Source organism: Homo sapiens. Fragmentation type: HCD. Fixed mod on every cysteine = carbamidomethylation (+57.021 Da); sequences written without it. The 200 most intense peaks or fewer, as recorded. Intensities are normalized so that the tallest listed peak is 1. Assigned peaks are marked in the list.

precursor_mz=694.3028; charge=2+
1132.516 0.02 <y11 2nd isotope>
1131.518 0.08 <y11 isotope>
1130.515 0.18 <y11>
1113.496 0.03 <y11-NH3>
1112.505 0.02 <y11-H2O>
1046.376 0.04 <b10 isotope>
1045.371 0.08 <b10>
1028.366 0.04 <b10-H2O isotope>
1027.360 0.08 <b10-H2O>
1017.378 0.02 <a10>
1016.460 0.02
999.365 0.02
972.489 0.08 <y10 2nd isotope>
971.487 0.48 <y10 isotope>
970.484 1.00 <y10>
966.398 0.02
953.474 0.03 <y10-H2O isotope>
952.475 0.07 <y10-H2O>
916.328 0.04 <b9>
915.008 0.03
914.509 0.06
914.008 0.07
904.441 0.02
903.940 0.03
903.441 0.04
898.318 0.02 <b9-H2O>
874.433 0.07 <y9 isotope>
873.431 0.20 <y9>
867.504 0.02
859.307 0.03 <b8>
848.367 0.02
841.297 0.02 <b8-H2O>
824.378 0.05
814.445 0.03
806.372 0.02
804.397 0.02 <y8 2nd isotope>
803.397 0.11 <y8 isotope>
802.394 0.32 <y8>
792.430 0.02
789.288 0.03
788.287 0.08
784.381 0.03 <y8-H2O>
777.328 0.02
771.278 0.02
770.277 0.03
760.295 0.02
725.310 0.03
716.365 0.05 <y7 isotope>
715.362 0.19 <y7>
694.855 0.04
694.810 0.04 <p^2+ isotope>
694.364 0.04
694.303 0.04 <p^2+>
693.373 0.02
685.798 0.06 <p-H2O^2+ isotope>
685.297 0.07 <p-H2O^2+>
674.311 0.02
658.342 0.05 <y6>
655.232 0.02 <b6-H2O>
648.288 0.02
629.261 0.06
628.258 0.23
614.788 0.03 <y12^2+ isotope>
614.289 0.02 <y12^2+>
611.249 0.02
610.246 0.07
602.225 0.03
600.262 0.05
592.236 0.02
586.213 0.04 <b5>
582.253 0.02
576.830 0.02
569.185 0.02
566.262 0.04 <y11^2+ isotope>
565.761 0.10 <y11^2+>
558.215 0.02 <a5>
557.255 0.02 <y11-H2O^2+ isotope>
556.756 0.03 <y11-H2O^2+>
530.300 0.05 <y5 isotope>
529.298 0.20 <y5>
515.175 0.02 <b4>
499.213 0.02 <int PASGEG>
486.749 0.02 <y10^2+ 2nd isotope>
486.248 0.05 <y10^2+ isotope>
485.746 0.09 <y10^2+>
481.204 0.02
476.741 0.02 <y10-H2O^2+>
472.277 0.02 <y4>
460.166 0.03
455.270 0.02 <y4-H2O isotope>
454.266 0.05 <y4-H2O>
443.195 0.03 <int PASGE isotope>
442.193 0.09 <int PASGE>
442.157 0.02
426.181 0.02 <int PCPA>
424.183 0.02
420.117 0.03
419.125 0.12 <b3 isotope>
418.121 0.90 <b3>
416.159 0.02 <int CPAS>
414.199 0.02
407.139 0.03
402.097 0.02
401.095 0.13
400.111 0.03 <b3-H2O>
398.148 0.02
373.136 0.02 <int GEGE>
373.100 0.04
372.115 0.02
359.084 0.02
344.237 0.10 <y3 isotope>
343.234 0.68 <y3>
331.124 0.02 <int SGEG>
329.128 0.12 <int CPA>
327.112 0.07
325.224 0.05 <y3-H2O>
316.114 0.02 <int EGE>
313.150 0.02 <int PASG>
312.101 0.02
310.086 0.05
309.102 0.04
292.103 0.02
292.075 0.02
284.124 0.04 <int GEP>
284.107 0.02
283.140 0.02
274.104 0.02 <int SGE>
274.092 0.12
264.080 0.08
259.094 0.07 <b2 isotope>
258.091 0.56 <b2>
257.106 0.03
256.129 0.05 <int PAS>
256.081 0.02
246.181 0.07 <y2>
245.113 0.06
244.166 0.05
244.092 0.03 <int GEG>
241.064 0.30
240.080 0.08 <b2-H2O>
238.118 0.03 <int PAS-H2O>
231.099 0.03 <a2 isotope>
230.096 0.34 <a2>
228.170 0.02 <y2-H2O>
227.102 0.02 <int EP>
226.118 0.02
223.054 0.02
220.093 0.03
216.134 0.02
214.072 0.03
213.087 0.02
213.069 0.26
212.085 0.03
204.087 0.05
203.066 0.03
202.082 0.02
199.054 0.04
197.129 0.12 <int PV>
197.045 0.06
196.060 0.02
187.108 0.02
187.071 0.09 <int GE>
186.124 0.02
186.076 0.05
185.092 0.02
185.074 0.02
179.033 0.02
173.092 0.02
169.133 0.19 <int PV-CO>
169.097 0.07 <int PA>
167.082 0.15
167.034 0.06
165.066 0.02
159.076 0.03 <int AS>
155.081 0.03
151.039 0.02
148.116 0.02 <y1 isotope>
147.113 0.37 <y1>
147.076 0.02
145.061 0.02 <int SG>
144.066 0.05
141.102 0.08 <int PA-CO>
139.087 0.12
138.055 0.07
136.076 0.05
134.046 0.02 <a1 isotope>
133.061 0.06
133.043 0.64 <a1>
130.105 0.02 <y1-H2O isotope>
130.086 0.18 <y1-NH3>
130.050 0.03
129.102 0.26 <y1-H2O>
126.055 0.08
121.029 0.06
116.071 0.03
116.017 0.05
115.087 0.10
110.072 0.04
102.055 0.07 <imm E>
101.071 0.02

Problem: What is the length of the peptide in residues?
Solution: A total of 13 residues.

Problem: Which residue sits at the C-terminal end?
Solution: It is lysine (K).

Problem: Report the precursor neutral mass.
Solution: Taking the proton mass 1.00728 off the m/z and then multiplying by 2 gives 1386.591 Da.

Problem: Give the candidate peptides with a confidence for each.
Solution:
* CPCPASGEGEPVK, 99%